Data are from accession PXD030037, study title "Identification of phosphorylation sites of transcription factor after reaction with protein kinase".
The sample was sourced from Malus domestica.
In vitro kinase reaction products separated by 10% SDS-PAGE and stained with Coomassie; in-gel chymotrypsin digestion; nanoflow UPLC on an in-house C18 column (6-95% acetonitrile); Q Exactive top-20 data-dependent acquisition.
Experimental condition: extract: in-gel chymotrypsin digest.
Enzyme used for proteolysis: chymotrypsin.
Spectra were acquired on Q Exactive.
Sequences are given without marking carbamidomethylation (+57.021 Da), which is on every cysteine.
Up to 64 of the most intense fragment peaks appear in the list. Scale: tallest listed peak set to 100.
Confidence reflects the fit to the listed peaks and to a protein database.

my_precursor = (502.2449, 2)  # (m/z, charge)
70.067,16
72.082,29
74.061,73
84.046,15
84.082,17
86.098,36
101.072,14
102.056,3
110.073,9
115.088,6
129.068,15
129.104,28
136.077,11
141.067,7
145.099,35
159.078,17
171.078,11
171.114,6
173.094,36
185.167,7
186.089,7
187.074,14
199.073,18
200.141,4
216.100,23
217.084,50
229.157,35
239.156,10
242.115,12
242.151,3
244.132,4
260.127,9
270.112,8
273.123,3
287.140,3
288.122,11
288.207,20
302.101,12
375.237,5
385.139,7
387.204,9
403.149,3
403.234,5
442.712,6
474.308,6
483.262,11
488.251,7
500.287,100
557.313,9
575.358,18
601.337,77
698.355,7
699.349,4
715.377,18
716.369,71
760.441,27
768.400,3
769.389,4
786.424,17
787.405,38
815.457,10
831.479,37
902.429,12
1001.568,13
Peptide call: TN(+0.98)AN(+0.98)TPDRL
Confidence in the match: high
Mods: deamidation on N2 and deamidation on N4
Chemical formula: C40H66N12O18
Share of listed intensity explained: 54%
Backbone bonds with an ion: 7 of 8
Source protein: Chymotrypsinogen A (P00766)
Protein positions: 147-155
Protein's organism: Bos taurus
Measured neutral mass: 1002.475 Da
Order not shown by the fragments: R8-L9
Fragment assignments: 288.207 y2 +RL; 403.234 y3 +D; 500.287 y4 +P; 601.337 y5 +T; 716.369 y6 +N(+0.98); 787.405 y7 +A; 902.429 y8 +N(+0.98); 217.084 b2 +TN(+0.98); 288.122 b3 +A; 403.149 b4 +N(+0.98); 483.262 y4-NH3; 698.355 y6-H2O; 769.389 y7-H2O; 442.712 y8-H2O^2+; 199.073 b2-H2O; 270.112 b3-H2O; 385.139 b4-H2O; 74.061 a1; 260.127 a3; 159.078 int. N(+0.98)A-CO; 187.074 int. N(+0.98)A; 302.101 int. N(+0.98)AN(+0.98); 70.067 imm. P; 86.098 imm. L/I